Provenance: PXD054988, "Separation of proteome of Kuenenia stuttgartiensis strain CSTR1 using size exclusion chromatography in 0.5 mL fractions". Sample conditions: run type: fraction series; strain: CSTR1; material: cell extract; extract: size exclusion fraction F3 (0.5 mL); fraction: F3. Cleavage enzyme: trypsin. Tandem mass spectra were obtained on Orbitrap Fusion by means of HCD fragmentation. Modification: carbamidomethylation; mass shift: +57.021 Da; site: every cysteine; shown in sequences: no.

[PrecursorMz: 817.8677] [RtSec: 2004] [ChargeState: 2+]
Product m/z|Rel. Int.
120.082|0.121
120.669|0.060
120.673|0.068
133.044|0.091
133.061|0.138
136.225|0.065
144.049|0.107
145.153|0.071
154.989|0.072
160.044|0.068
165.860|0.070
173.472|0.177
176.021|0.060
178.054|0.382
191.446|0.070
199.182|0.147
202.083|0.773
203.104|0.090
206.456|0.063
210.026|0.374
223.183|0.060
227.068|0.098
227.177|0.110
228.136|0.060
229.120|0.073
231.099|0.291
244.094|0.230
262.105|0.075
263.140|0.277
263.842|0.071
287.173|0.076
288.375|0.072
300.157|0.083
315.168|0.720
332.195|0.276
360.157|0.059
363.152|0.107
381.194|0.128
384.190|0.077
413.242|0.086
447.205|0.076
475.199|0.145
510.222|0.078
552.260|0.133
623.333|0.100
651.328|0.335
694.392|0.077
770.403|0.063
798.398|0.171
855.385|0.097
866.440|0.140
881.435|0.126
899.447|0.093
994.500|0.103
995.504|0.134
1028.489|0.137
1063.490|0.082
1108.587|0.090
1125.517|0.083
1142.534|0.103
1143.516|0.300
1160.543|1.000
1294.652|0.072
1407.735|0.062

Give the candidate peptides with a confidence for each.
SNLCPPWGNVFTEN (prob. 99%)

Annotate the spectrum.
120.08: immonium F, 133.04: immonium C(cam), 133.06: y1, 202.08: b2, 203.10: int. TE-CO, 228.14: int. NL, 231.10: int. TE, 244.09: y2-H2O, 262.11: y2, 287.17: a3, 315.17: b3, 363.15: y3, 381.19: int. PPW, 447.21: a4, 475.20: b4, 510.22: y4, 552.26: int. PPWGN, 651.33: int. PPWGNV, 855.39: b7, 1063.49: y9, 1125.52: b10, 1142.53: y10-H2O, 1143.52: y10-NH3, 1160.54: y10

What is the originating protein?
Conserved hypothetical (Monoheme) protein (KSMBR1_1462, Q1PZF0, Kuenenia stuttgartiensis), residues 106 to 119 (not unique: other genes encoding it, 1).

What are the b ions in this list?
b2, b3, b4, b7 and b10.

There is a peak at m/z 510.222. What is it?
m/z 510.222 corresponds to y4, i.e. the last 4 residues (FTEN), charge 1+.

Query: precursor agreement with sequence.
Calculation gives m/z 817.8670, hence an error of +0.8 ppm.